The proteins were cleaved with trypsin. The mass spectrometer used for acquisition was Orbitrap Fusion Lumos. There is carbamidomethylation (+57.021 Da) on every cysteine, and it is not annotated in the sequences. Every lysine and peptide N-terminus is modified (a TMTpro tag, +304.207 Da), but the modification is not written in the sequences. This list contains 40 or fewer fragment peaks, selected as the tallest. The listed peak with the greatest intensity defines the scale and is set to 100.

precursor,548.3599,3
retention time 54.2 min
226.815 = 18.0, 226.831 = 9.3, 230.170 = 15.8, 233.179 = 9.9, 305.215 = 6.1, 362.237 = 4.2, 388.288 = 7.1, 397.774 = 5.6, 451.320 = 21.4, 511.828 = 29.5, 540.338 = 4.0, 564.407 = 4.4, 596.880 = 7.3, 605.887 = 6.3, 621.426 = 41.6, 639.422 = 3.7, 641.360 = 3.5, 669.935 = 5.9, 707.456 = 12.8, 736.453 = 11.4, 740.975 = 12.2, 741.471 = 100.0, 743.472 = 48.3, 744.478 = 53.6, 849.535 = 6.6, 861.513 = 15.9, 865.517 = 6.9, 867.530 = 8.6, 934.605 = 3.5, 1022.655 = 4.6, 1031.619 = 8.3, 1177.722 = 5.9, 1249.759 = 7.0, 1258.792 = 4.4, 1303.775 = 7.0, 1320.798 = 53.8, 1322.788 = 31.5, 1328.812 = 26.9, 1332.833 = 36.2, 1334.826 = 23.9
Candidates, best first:
#1 GKIDGLK, confident
Error: -1.3 ppm
Intensity explained: 21%
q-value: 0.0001
Residues the ladder does not order: none
Identified fragments: 621.426 [y3], 511.828 [b4²⁺], 451.320 [y1], 736.453 [y4], 596.880 [b6²⁺], 849.535 [y5], 305.215 [cleaved tag], 397.774 [b2²⁺], 1022.655 [b4], 564.407 [y2], 362.237 [b1], 540.338 [b5²⁺]